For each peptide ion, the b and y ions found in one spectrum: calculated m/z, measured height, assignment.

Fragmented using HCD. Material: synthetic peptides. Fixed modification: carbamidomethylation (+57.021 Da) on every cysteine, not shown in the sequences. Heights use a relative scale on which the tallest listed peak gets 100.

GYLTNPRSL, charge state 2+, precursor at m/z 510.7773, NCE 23
132.102	1	y1
219.134	3	y2
221.092	39	b2
293.669	1	y5++
334.176	25	b3
344.193	2	y6++
375.235	1	y3
400.735	27	y7++
435.224	14	b4
445.230	1	b8++
472.288	65	y4
549.267	5	b5
586.331	48	y5
687.378	100	y6
800.462	47	y7
802.421	3	b7
889.453	1	b8

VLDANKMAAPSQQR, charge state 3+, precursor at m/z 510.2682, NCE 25
175.119	2	y1
213.160	18	b2
308.164	41	y5++
328.187	4	b3
343.683	5	y6++
508.769	1	y9++
513.267	1	b5
518.268	10	y4
565.790	4	y10++
601.309	10	y11++
615.321	50	y5
658.822	100	y12++
686.358	11	y6
715.364	30	y13++
757.395	12	y7
772.402	4	b7
843.439	7	b8
888.436	9	y8
914.476	11	b9

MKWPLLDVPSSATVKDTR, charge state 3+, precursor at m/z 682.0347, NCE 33
175.119	13	y1
260.143	51	b2
260.148	51	y4++
276.167	76	y2
309.682	2	y5++
360.206	3	y6++
391.194	7	y3
446.222	72	b3
482.757	2	y9++
519.289	8	y4
531.283	34	y10++
543.275	2	b4
580.817	10	y11++
618.357	4	y5
638.331	6	y12++
694.873	14	y13++
719.405	10	y6
751.415	8	y14++
790.442	6	y7
799.941	44	y15++
827.455	2	b15++
877.474	7	y8
884.470	7	b7
884.969	2	b16++
892.981	20	y16++
964.506	12	y9
983.538	5	b8
1061.559	100	y10
1160.627	11	y11
1167.623	1	b10
1275.654	13	y12
1388.738	5	y13

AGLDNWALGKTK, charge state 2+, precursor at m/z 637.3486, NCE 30
129.066	8	b2
147.113	20	y1
242.150	24	b3
248.160	42	y2
357.177	28	b4
376.255	10	y3
402.242	1	y7++
433.277	61	y4
459.264	15	y8++
471.220	9	b5
516.777	34	y9++
546.361	55	y5
573.319	44	y10++
601.830	43	y11++
617.398	100	y6
657.299	11	b6
728.336	7	b7
803.477	57	y7
841.420	5	b8
898.442	2	b9
917.520	52	y8
1026.537	2	b10
1032.547	65	y9
1127.584	10	b11
1145.631	7	y10
1202.653	2	y11

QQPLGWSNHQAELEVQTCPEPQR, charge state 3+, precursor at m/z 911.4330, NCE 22
175.119	5	y1
257.124	55	b2
303.178	1	y2
313.666	2	y5++
354.177	1	b3
393.682	4	y6++
400.230	25	y3
444.206	3	y7++
467.261	2	b4
508.235	7	y8++
524.283	1	b5
524.752	1	b9++
529.273	2	y4
557.769	6	y9++
588.781	1	b10++
622.290	1	y10++
624.299	2	b11++
626.326	49	y5
678.832	3	y11++
688.821	4	b12++
710.362	2	b6
745.363	4	b13++
786.356	24	y6
809.884	12	b14++
842.902	1	y14++
859.418	11	b15++
887.404	33	y7
911.431	100	y15++
911.437	100	b8
923.448	9	b16++
968.453	1	y16++
973.971	6	b17++
1011.969	6	y17++
1015.463	26	y8
1048.496	1	b9
1053.987	5	b18++
1102.513	1	b19++
1105.008	3	y18++
1114.531	13	y9
1133.519	9	y19++
1167.034	3	b20++
1190.061	2	y20++
1238.587	56	y21++
1243.574	7	y10
1356.658	3	y11
1376.634	1	b12
1485.700	2	y12
1556.737	2	y13
1618.761	1	b14
1717.829	1	b15

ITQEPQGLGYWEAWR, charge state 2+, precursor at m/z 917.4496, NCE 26
175.119	10	y1
343.198	7	b3
361.198	6	y2
432.235	7	y3
472.240	20	b4
561.278	5	y4
681.833	48	y11++
747.357	15	y5
754.373	5	b7
860.908	6	y14++
910.421	8	y6
967.442	38	y7
1137.548	18	y9
1362.659	100	y11
1491.702	9	y12